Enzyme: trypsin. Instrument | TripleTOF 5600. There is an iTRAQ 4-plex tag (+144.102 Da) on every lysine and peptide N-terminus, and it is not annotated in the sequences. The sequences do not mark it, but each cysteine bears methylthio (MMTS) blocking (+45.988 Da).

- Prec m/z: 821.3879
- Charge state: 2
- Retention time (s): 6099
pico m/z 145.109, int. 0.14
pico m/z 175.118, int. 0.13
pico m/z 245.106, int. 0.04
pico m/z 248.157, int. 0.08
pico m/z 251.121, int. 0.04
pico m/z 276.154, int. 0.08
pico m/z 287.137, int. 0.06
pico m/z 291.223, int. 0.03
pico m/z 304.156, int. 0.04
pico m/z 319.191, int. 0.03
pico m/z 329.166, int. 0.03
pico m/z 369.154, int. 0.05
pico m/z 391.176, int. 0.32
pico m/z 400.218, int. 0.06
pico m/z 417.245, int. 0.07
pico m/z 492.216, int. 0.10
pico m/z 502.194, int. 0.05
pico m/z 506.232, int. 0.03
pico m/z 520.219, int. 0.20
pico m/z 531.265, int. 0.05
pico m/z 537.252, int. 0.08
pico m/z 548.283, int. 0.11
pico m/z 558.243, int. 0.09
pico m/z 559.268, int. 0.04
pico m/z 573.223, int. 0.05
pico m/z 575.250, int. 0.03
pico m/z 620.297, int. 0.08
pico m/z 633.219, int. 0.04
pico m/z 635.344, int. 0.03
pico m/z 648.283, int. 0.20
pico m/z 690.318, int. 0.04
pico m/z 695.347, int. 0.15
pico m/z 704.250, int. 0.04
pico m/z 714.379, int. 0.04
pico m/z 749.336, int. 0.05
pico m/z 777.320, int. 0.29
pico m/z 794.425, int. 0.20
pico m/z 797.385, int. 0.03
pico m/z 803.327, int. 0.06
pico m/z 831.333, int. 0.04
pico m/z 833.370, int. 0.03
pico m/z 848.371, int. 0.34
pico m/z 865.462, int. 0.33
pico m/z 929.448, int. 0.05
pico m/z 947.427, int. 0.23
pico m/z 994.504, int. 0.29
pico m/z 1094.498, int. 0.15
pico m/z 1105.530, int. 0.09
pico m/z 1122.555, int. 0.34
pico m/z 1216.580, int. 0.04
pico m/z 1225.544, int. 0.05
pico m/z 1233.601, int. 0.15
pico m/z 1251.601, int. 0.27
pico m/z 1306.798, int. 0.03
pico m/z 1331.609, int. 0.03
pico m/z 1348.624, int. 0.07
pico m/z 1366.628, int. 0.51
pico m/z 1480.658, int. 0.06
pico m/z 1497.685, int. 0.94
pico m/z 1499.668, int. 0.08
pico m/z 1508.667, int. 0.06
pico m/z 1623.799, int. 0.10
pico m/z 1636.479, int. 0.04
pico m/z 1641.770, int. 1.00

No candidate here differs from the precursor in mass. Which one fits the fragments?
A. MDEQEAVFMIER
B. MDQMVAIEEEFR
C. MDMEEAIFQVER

A, i.e. MDEQEAVFMIER.

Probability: 99%
Peaks accounted for: 145.109 = whole tag | 175.118 = y1 | 248.157 = a1 | 276.154 = b1 | 287.137 = y2-NH3 | 304.156 = y2 | 391.176 = b2 | 400.218 = y3-NH3 | 417.245 = y3 | 492.216 = a3 | 520.219 = b3 | 531.265 = y4-NH3 | 548.283 = y4 | 648.283 = b4 | 695.347 = y5 | 777.320 = b5 | 794.425 = y6 | 831.333 = b6-NH3 | 848.371 = b6 | 865.462 = y7 | 947.427 = b7 | 994.504 = y8 | 1094.498 = b8 | 1105.530 = y9-NH3 | 1122.555 = y9 | 1225.544 = b9 | 1233.601 = y10-H2O | 1251.601 = y10 | 1348.624 = y11-H2O | 1366.628 = y11 | 1641.770 = prec